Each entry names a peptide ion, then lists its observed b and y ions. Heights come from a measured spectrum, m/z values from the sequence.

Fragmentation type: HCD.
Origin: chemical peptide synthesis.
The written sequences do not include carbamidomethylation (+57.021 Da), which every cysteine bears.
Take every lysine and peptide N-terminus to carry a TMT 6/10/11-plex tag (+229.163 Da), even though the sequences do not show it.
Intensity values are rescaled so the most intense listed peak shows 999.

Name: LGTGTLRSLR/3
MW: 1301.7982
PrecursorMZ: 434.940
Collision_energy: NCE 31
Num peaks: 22
175.119 999 y1
266.172 50 y4(2+)
288.203 120 y2
322.714 110 y5(2+)
343.254 190 b1
373.238 30 y6(2+)
375.235 579 y3
400.276 320 b2
401.748 70 y7(2+)
452.272 40 y8(2+)
464.793 270 b7(2+)
480.783 440 y9(2+)
501.323 280 b3
508.309 290 b8(2+)
531.336 20 y4
558.345 559 b4
564.851 420 b9(2+)
659.393 440 b5
745.468 10 y6
772.477 60 b6
802.489 10 y7
960.559 30 y9

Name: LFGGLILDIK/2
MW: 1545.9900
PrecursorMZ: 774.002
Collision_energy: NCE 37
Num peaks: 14
343.254 571 b1
376.276 428 y1
489.360 999 y2
490.323 214 b2
547.344 125 b3
604.387 428 y3
717.471 660 y4
830.555 482 y5
943.639 196 y6
1000.660 89 y7
1057.682 232 y8
1058.645 767 b8
1171.729 89 b9
1204.750 303 y9

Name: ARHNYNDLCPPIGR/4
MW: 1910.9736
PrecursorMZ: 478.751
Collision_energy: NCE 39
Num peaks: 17
175.119 80 y1
221.642 30 y4(2+)
232.140 30 y2
270.169 90 y5(2+)
345.224 30 y3
354.709 20 b4(2+)
367.519 40 b7(3+)
436.240 40 b5(2+)
442.277 200 y4
457.308 10 b2
493.262 100 b6(2+)
539.330 330 y5
550.775 999 b7(2+)
607.317 80 b8(2+)
687.333 10 b9(2+)
699.361 30 y6
1100.543 10 b7

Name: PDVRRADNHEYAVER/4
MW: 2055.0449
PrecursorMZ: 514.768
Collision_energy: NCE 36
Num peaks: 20
175.119 80 y1
304.162 10 y2
347.200 40 b7(3+)
385.214 10 b8(3+)
403.230 30 y3
430.900 30 b9(3+)
442.250 719 b2
452.220 20 y7(2+)
473.915 50 b10(3+)
474.267 90 y4
509.241 30 y8(2+)
520.296 30 b7(2+)
528.269 30 b11(3+)
538.941 999 y13(3+)
551.948 20 b12(3+)
577.317 10 b8(2+)
627.985 10 b14(3+)
637.330 140 y5
766.373 50 y6
1017.475 30 y8

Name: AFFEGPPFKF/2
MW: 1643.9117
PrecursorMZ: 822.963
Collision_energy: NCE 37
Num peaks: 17
166.086 110 y1
301.207 619 b1
448.276 559 b2
523.344 350 y2
595.344 410 b3
670.413 140 y3
724.387 839 b4
740.424 370 b9(2+)
767.465 340 y4
781.408 729 b5
864.518 779 y5
878.461 160 b6
921.540 999 y6
1050.582 290 y7
1122.582 170 b8
1197.651 340 y8
1344.719 270 y9

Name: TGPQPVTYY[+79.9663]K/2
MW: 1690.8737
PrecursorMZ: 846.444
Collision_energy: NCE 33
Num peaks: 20
331.218 589 b1
376.276 390 y1
388.239 450 b2
485.292 40 b3
540.272 100 y6(2+)
613.351 999 b4
619.305 230 y2
652.828 50 y8(2+)
681.339 90 y9(2+)
710.403 40 b5
782.369 270 y3
809.472 440 b6
883.416 619 y4
910.520 170 b7
982.485 40 y5
1073.583 80 b8
1079.538 779 y6
1304.649 150 y8
1316.613 60 b9
1361.670 210 y9

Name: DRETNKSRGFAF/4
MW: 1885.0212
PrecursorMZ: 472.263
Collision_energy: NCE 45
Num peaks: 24
166.086 999 y1
237.123 200 y2
251.153 260 b2(2+)
315.674 60 b3(2+)
345.197 360 b1
366.198 40 b4(2+)
401.568 120 b6(3+)
423.219 80 b5(2+)
430.579 120 b7(3+)
501.298 30 b2
501.620 20 b9(3+)
514.618 40 y11(3+)
521.306 90 y7(2+)
550.642 20 b10(3+)
574.321 20 b11(3+)
578.327 70 y8(2+)
597.314 40 y5
628.851 70 y9(2+)
630.341 30 b3
645.364 60 b7(2+)
684.346 80 y6
693.372 50 y10(2+)
731.389 20 b4
845.431 40 b5

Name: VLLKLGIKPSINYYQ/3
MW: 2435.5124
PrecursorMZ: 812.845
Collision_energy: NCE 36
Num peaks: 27
147.076 999 y1
310.140 431 y2
329.239 454 b1
442.323 363 b2
456.836 295 b4(2+)
473.203 45 y3
513.378 431 b5(2+)
541.889 318 b6(2+)
555.407 182 b3
598.431 204 b7(2+)
777.060 704 b8(2+)
869.102 159 b10(2+)
884.415 136 y7
912.665 114 b4
925.644 136 b11(2+)
941.564 45 y12(2+)
982.666 613 b12(2+)
998.106 45 y13(2+)
1025.749 68 b5
1054.648 114 y14(2+)
1064.197 159 b13(2+)
1082.770 68 b6
1145.729 45 b14(2+)
1195.854 91 b7
1241.673 45 y8
1411.778 68 y10
1524.862 45 y11

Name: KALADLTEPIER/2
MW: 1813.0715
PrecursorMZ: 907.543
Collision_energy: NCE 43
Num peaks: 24
175.119 819 y1
304.162 110 y2
417.246 30 y3
514.298 999 y4
535.852 150 b6(2+)
586.376 100 b7(2+)
587.428 410 b1
643.341 60 y5
650.897 80 b8(2+)
658.465 210 b2
699.424 40 b9(2+)
744.389 50 y6
771.549 110 b3
842.586 70 b4
857.473 460 y7
957.613 340 b5
972.500 30 y8
1043.537 30 y9
1070.697 60 b6
1156.621 20 y10
1171.745 30 b7
1227.658 60 y11
1300.788 30 b8
1639.967 20 b11

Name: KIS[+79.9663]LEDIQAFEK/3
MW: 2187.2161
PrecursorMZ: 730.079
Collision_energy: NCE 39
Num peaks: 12
294.218 140 b1(2+)
350.760 110 b2(2+)
376.276 999 y1
505.318 500 y2
587.428 140 b1
612.836 90 b6(2+)
652.387 390 y3
669.378 30 b7(2+)
723.424 410 y4
851.482 120 y5
964.567 70 y6
1079.593 50 y7

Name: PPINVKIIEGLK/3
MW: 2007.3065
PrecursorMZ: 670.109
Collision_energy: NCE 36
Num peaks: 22
327.223 80 b1
376.276 679 y1
489.360 130 y2
537.360 140 b3
546.381 889 y3
554.368 849 b6(2+)
610.910 649 b7(2+)
629.929 200 y7(2+)
651.403 709 b4
667.452 420 b8(2+)
675.424 480 y4
679.463 150 y8(2+)
731.974 609 b9(2+)
736.484 310 y9(2+)
750.471 120 b5
760.484 230 b10(2+)
788.508 589 y5
817.026 200 b11(2+)
841.553 999 y11(2+)
901.592 380 y6
1258.850 150 y7
1682.098 90 y11

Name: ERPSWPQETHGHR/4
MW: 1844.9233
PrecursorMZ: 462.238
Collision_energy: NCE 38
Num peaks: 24
175.119 699 y1
253.633 400 y4(2+)
258.161 70 b2(2+)
304.157 140 y5(2+)
312.178 130 y2
350.203 100 b4(2+)
359.213 40 b1
369.199 999 y3
443.243 629 b5(2+)
481.234 130 y8(2+)
491.769 160 b6(2+)
493.251 30 b10(3+)
506.258 470 y4
515.314 60 b2
555.798 669 b7(2+)
557.945 30 b12(3+)
607.306 270 y5
620.320 589 b8(2+)
670.843 180 b9(2+)
736.349 100 y6
767.884 50 b11(2+)
864.407 30 y7
885.478 60 b5
961.460 30 y8

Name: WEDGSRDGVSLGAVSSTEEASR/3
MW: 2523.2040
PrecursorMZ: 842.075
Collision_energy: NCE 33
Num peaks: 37
175.119 200 y1
262.151 30 y2
333.188 240 y3
416.250 90 b1
462.231 180 y4
480.740 70 b6(2+)
538.254 330 b7(2+)
545.292 110 b2
566.765 30 b8(2+)
591.273 50 y5
616.299 80 b9(2+)
659.815 130 b10(2+)
660.319 619 b3
692.321 40 y6
716.357 130 b11(2+)
744.868 130 b12(2+)
779.353 110 y7
780.386 310 b13(2+)
804.373 20 b5
829.920 300 b14(2+)
866.385 270 y8
873.436 110 b15(2+)
916.952 60 b16(2+)
932.953 999 y19(2+)
965.453 100 y9
967.476 50 b17(2+)
990.467 140 y20(2+)
1031.998 160 b18(2+)
1036.491 50 y10
1054.988 110 y21(2+)
1075.501 20 b7
1093.512 190 y11
1096.519 160 b19(2+)
1132.037 60 b20(2+)
1175.553 130 b21(2+)
1206.596 50 y12
1449.718 70 y15